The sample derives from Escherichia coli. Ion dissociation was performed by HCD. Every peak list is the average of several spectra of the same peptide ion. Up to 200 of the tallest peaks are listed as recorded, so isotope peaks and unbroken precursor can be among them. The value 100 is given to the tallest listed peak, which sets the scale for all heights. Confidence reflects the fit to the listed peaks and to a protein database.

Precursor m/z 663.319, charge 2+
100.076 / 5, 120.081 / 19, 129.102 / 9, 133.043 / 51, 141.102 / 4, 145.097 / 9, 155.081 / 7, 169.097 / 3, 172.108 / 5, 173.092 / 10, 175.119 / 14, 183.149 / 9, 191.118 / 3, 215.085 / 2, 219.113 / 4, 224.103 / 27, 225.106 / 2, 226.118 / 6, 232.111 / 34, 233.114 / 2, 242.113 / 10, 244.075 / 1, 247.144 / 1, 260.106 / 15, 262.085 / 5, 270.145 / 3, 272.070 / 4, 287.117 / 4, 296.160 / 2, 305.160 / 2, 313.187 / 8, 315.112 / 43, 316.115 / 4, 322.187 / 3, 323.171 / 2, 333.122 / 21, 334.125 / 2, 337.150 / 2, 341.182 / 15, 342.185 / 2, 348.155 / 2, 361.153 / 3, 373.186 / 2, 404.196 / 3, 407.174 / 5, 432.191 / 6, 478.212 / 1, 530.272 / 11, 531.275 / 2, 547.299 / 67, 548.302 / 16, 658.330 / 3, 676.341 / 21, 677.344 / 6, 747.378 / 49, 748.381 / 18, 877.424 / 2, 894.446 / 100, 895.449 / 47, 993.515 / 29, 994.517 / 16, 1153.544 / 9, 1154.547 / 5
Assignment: ATC(cam)VFAEPQFR, probability 0.99
Elemental formula: C59H88N16O17S
Monoisotopic mass: 1324.6234 Da
From protein: High-affinity zinc uptake system protein ZnuA (znuA, P39172)
Protein positions: 250-260
Protein's organism: Escherichia coli
Residues whose order the peaks leave open: A1-T2, P8-Q9
Ions assigned:
175.119  y1
322.187  y2
547.299  y4
676.341  y5
747.378  y6
894.446  y7
993.515  y8
1153.544  y9
173.092  b2
333.122  b3
432.191  b4
305.160  y2-NH3
530.272  y4-NH3
658.330  y5-H2O
877.424  y7-NH3
155.081  b2-H2O
315.112  b3-H2O
145.097  a2
404.196  a4
191.118  FA-CO internal
219.113  FA internal
226.118  PQ internal
232.111  C(cam)V-CO internal
244.075  TC(cam)-H2O internal
247.144  VF internal
260.106  C(cam)V internal
262.085  TC(cam) internal
348.155  FAE internal
361.153  TC(cam)V internal
373.186  PQF internal
407.174  C(cam)VF internal
478.212  C(cam)VFA internal
120.081  imm F
133.043  imm C(cam)
233.114  C(cam)V-CO internal M+1
316.115  b3-H2O M+1
334.125  b3 M+1
531.275  y4-NH3 M+1
548.302  y4 M+1
677.344  y5 M+1
748.381  y6 M+1
895.449  y7 M+1
994.517  y8 M+1
1154.547  y9 M+1